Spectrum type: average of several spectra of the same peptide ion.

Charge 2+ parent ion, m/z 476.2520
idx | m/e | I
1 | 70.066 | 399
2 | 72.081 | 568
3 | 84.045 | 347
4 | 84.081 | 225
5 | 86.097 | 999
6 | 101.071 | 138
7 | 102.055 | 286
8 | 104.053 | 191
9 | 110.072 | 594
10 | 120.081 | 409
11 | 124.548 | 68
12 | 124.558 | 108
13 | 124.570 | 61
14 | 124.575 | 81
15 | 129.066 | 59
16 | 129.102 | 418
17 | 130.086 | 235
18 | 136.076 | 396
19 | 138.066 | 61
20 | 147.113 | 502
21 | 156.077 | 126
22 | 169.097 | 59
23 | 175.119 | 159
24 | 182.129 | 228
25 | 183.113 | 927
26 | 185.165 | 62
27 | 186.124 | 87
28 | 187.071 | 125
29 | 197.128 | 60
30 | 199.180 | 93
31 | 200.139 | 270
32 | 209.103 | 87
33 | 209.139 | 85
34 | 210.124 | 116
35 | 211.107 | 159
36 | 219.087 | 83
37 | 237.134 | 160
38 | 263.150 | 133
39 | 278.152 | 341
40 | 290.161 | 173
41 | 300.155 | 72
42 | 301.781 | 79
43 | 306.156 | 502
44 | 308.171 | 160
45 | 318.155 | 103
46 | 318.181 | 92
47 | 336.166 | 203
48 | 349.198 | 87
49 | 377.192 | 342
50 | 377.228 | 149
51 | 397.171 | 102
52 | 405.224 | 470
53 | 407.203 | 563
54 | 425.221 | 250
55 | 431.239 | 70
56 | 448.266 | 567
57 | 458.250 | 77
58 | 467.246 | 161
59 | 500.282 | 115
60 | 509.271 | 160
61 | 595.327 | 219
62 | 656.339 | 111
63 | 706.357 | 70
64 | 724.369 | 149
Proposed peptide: QVEGLFMK
Assignment confidence: 0.99
Modifications: none; Chemical formula: C43H70N10O12S; Explained intensity: 45%; Bonds covered: 5 of 7; Protein: tRNA-specific 2-thiouridylase MnmA (mnmA, P25745); Residues: 31-38; Taxon: Escherichia coli; Order not fixed by the main ion series: Q1-V2, G4-L5
Peak annotations:
* 72.081 = imm(V)
* 84.045 = imm(E-H2O)
* 84.081 = imm(K-NH3)
* 86.097 = imm(L/I)
* 101.071 = a1+
* 102.055 = imm(E)
* 104.053 = imm(M)
* 120.081 = imm(F)
* 129.102 = y1-H2O+
* 130.086 = y1-NH3+
* 147.113 = y1+
* 200.139 = a2+
* 210.124 = b2-H2O+
* 211.107 = b2-NH3+
* 278.152 = y2+
* 300.155 = EGL internal
* 318.181 = GLF internal
* 397.171 = b4-NH3+
* 425.221 = y3+
* 467.246 = precursor-H2O++
* 509.271 = b5-H2O+
* 595.327 = y5+
* 656.339 = b6-H2O+
* 706.357 = y6-H2O+
* 724.369 = y6+

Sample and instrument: organism=Escherichia coli. The method of fragmentation was HCD.